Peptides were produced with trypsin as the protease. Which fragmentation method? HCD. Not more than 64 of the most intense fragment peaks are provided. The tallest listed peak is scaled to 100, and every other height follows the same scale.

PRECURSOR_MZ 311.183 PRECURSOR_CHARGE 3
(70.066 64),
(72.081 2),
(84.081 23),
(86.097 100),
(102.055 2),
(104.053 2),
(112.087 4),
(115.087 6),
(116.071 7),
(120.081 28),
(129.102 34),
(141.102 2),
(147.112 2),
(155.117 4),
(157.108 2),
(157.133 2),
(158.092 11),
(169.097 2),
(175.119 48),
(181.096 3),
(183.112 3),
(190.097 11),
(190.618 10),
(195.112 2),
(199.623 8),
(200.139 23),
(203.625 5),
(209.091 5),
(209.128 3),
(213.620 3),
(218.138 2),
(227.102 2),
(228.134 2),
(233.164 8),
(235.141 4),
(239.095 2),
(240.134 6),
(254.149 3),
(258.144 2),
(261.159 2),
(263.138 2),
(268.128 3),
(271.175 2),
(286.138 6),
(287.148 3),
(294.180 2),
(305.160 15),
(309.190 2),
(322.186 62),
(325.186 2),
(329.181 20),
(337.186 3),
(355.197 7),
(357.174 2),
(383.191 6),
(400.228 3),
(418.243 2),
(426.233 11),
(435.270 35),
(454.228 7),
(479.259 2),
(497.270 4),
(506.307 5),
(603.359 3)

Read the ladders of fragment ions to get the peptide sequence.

A neutral mass of 930.527 Da follows from the precursor at m/z 311.183 with charge 3+.

y-ion ladder, read starting at the C-terminus, from H2O plus a proton (19.018):
y1 175.119: +156.101 = R
y2 322.186: +147.067 = F
y3 435.270: +113.084 = L/I
y4 506.307: +71.037 = A
y5 603.359: +97.052 = P
Gap between the last y ion and the whole peptide (MH+): 328.18 = a gap (residues unknown)

b fragments, read from the N-terminus, starting with one proton (1.007):
b2 200.139: +199.132 = a gap consistent with A + K
b3 329.181: +129.042 = E
b4 426.233: +97.052 = P
b5 497.270: +71.037 = A
Between the last b ion and the whole peptide (MH+ - H2O): 416.25 = a gap (residues unknown)

So far the sequence reads <gap 199.132>EPALFR, with masses in place of the unread parts. Leu and Ile weigh the same, so both are written L.

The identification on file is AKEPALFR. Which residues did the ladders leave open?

199.132 = AK (calculated 199.132)
Total: 930.529 Da calculated, 930.527 Da from the precursor.

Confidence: 99%
Labelled peaks:
- 70.066: imm(P)
- 84.081: imm(K-NH3)
- 86.097: imm(L/I)
- 102.055: imm(E)
- 112.087: imm(R-NH3)
- 120.081: imm(F)
- 141.102: PA-CO internal
- 157.108: y1-H2O
- 158.092: y1-NH3
- 169.097: PA internal
- 175.119: y1
- 183.112: b2-NH3
- 200.139: b2
- 209.091: EP-H2O internal
- 213.620: b4++
- 218.138: y3++
- 227.102: EP internal
- 233.164: LF-CO internal
- 240.134: b5-H2O++
- 258.144: KE internal
- 261.159: LF internal
- 305.160: y2-NH3
- 322.186: y2
- 329.181: b3
- 337.186: KEP-H2O internal
- 355.197: KEP internal
- 418.243: y3-NH3
- 426.233: b4
- 435.270: y3
- 479.259: b5-H2O
- 497.270: b5
- 506.307: y4
- 603.359: y5